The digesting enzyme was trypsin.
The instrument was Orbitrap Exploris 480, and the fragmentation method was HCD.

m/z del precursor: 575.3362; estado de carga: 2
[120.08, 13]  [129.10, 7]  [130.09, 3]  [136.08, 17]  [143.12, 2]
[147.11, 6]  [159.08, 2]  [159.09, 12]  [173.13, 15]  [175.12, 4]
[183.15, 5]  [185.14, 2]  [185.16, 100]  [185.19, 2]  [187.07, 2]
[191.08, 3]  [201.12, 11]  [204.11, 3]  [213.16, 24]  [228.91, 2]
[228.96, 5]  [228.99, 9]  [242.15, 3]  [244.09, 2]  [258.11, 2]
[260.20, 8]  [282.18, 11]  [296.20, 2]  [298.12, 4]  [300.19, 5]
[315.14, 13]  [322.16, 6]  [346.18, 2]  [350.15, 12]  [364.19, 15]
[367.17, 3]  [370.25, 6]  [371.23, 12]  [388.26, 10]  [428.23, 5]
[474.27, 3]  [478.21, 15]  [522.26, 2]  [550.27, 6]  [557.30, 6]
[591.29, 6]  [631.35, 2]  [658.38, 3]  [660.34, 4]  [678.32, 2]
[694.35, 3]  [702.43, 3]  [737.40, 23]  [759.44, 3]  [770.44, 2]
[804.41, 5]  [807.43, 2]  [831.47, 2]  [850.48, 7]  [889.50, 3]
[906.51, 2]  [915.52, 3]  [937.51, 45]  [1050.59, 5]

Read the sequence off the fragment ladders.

The precursor has m/z 575.3362 and charge 2+, which gives a neutral mass of 1148.658 Da.

Series: y; read from: C-terminus; start: water plus a proton (19.018):
y1 147.11: +128.09 = K
y2 260.20: +113.09 = L/I
y3 388.26: +128.06 = Q
y5 737.40: +349.14 = a gap consistent with W + Y
y6 850.48: +113.08 = L/I
y7 937.51: +87.03 = S
y8 1050.59: +113.08 = L/I
From the last y ion up to MH+: 99.08 = V

Here is the b series, read from the N-terminus and starting from a proton (1.007):
b2 213.16: +212.15 = a gap consistent with L/I + V
b3 300.19: +87.03 = S

Result: VLSL[349.14]QLK, incomplete where a mass is shown. Any L could be I.

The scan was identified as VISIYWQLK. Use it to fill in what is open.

Gap 349.14 -> YW (349.143)
The whole peptide comes to 1148.659 Da, against 1148.658 measured.

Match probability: 0.99
Ion assignments: a2 185.16, y7 937.51, b2 213.16, y5 737.40, immonium Y 136.08, int. YWQ 478.21, int. IS-CO 173.13, int. SIY 364.19, int. WQ 315.14, int. YW 350.15, y3-NH3 371.23, immonium W 159.09, b3-H2O 282.18, int. IS 201.12, y3 388.26, y2 260.20, y1-H2O 129.10, y6 850.48, y3-H2O 370.25, int. YW-CO 322.16, int. SIYW 550.27, y1 147.11, int. IYWQ 591.29, b3 300.19, y8 1050.59, y1-NH3 130.09, int. QL 242.15, int. SIY-H2O 346.18